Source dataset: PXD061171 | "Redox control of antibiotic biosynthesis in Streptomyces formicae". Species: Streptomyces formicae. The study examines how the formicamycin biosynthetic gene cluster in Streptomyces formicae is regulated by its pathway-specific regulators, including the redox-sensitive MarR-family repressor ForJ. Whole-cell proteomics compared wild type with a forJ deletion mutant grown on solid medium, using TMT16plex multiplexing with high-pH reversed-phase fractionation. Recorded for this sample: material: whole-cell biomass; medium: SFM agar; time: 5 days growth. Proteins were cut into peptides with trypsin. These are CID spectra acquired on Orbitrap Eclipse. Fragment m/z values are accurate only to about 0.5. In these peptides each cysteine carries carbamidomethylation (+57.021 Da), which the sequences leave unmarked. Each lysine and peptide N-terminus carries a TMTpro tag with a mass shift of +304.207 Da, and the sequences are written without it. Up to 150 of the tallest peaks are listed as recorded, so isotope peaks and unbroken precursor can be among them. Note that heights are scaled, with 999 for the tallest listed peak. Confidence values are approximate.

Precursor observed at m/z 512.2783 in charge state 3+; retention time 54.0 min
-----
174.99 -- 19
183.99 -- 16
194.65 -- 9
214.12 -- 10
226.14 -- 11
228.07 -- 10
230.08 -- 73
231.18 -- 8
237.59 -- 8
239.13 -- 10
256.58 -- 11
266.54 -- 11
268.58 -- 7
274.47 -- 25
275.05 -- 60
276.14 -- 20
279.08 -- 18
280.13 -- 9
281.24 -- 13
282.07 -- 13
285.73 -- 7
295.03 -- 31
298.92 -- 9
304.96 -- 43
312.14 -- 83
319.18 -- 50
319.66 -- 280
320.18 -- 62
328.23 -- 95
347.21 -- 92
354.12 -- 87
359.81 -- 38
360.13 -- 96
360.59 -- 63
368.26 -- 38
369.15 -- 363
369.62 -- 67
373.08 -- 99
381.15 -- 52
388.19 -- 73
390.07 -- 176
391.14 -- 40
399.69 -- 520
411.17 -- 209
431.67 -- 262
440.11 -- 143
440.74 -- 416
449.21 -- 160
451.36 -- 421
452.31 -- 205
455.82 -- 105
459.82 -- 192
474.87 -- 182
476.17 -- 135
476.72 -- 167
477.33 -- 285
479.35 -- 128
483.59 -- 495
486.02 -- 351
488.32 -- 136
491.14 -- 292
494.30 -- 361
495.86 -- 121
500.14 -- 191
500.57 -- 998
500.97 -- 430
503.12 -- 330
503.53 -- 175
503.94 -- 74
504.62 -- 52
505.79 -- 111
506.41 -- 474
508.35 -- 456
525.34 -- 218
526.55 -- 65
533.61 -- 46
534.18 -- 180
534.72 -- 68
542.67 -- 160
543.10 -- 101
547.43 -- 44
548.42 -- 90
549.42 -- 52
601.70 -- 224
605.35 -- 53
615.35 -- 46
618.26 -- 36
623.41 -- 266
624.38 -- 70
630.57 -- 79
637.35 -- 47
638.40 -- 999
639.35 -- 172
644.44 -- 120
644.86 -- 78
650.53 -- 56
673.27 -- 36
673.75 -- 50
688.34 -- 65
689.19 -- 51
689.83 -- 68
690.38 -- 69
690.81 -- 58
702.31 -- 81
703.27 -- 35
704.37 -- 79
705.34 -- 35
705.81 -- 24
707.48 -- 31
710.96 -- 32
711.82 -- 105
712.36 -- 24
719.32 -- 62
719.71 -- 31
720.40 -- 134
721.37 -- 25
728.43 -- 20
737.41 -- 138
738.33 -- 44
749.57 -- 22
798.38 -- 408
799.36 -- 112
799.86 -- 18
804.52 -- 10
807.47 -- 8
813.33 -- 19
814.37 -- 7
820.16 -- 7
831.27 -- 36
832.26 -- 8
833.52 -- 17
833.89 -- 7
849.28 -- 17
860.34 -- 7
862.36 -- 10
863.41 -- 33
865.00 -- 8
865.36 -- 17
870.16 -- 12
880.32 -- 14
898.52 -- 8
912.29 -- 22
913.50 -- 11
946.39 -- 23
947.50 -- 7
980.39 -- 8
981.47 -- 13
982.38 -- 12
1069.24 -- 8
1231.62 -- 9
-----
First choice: GYLCNDGK (confidence 99%)
Modified residues: only the fixed ones
Precursor mass error: +1.6 ppm
Intensity explained: 29%
Bonds covered: 6 of 7
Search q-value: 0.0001
Protein: Secreted protein (KY5_5677c, A0A291QGY2)
Taxon: Streptomyces formicae
Measured neutral mass: 1533.813 Da
Order not shown by the fragments: G1-Y2
Annotated peaks: [(369.15, "y4++"), (399.69, "b4++"), (449.21, "y5++"), (451.36, "y1"), (508.35, "y2"), (525.34, "b2"), (542.67, "b7++"), (605.35, "y3-H2O"), (623.41, "y3"), (624.38, "y3 isotope"), (638.40, "b3"), (639.35, "b3 isotope"), (720.40, "y4-NH3"), (721.37, "y4-NH3 isotope"), (737.41, "y4"), (738.33, "y4 isotope"), (798.38, "b4"), (799.36, "b4 isotope")]